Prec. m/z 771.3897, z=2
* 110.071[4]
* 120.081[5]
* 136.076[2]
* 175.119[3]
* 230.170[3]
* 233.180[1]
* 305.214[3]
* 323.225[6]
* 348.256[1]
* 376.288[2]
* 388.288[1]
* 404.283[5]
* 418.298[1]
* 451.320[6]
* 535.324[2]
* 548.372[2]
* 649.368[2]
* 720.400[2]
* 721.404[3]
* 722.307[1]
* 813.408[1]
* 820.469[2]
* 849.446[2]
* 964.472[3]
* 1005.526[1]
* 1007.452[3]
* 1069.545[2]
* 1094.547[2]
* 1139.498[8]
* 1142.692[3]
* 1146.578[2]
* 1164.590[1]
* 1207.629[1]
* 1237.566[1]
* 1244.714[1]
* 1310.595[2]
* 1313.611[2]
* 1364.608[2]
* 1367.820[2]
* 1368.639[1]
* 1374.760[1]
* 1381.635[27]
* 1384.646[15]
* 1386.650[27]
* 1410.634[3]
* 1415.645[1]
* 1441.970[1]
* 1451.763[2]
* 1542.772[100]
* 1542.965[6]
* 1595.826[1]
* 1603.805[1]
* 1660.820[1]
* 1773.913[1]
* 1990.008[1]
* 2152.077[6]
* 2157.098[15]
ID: [TMTpro]-VMWVC[Carbamidomethyl]NLC[Carbamidomethyl]R - probable, 90%
Elemental formula: C60[13C]7H109N17[15N]2O16S3
Precursor mass error: +0.7 ppm
Matched intensity: 9%
Residues the ladder does not order: C5-N6
Identified fragments: y1 (175.119) | cleaved tag (305.214) | a1 (376.288) | b1 (404.283) | b2 (535.324) | b3 (721.404) | y5 (722.307) | b4 (820.469) | y7 (1007.452) | b6 (1094.547) | b7 (1207.629)

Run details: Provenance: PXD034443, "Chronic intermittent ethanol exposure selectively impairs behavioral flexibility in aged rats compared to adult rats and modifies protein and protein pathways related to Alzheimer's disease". Material from Rattus norvegicus was analysed. The sample: material: hippocampus; time: young adult (8 weeks old at start); tmt mix: ethanol gavage and water gavage rats; fraction: 20. The peptides result from digestion with trypsin. The mass spectrometer used for acquisition was Q Exactive HF.